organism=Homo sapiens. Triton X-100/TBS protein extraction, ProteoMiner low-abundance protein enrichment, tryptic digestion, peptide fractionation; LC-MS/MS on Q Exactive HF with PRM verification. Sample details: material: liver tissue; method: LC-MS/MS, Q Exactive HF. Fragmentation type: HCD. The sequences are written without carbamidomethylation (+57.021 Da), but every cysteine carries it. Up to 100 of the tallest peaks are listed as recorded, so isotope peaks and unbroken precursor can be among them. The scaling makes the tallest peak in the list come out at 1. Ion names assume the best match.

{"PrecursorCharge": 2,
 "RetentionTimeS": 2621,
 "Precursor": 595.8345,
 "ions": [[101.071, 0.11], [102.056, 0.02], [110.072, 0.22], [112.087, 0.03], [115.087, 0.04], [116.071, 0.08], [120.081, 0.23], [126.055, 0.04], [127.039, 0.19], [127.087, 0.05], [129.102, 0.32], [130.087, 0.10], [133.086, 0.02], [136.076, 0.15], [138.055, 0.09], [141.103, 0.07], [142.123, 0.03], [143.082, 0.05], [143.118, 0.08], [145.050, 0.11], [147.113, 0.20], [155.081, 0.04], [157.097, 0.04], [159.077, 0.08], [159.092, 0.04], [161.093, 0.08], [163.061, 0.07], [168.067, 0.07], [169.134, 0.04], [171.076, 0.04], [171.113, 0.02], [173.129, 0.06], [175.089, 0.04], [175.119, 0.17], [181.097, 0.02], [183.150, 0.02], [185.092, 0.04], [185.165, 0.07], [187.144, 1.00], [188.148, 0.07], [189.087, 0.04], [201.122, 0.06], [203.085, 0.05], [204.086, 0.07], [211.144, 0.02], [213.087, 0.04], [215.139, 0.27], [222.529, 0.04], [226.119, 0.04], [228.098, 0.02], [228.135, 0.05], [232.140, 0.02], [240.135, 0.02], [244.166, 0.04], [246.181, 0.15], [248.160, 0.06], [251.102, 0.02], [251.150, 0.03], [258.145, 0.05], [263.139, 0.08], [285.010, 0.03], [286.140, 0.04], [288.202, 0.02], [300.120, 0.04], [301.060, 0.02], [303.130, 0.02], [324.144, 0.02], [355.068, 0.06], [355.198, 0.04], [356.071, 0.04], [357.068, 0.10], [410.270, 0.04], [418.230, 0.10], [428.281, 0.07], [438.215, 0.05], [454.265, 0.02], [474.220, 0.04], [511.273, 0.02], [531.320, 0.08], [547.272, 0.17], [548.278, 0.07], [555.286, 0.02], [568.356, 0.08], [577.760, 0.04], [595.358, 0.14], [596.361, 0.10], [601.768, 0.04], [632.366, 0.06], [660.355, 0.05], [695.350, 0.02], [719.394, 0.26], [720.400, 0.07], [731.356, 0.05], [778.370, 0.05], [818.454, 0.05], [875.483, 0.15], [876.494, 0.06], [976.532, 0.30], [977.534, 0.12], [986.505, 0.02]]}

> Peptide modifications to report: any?
Negative.

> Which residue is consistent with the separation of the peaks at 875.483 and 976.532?
For a gap of 101.049, the match is threonine (T), with residue mass 101.048.

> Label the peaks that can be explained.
[(147.11, "y1+ +K"), (246.18, "y2+ +V"), (418.23, "y4+ +GD"), (632.37, "y6+ +TL"), (719.39, "y7+ +S"), (875.48, "y9+ +GV"), (976.53, "y10+ +T"), (215.14, "b2+ +TL"), (660.36, "b7+"), (129.10, "y1-H2O+"), (130.09, "y1-NH3+"), (355.20, "b4-H2O+"), (454.27, "b5-H2O+"), (187.14, "a2+"), (240.14, "int(TGV-H2O)"), (258.15, "int(TGV)"), (286.14, "int(LGD)"), (188.15, "a2+ isotope"), (720.40, "y7+ isotope"), (876.49, "y9+ isotope"), (977.53, "y10+ isotope")]

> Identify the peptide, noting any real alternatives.
TLTGVSTLGDVK
Reliability: secure

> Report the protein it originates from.
Glycerol-3-phosphate phosphatase (PGP, A6NDG6), residues 279 to 290.